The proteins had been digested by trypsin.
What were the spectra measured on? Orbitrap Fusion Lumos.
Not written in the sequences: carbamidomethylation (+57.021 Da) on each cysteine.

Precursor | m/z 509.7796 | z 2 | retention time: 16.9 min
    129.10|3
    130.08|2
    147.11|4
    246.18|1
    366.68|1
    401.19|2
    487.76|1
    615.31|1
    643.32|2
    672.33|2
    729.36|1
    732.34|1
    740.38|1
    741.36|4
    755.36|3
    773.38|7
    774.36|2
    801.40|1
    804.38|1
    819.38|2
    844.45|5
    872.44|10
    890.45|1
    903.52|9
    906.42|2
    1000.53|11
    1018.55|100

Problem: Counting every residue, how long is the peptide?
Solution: A total of 9 residues.

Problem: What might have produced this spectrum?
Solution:
* DRELTGTVK | secure

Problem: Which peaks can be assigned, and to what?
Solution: 129.10 y1-H2O; 130.08 y1-NH3; 147.11 y1; 246.18 y2; 615.31 b5; 672.33 b6; 755.36 b7-H2O; 773.38 b7; 844.45 a8; 872.44 b8; 903.52 y8; 1018.55 prec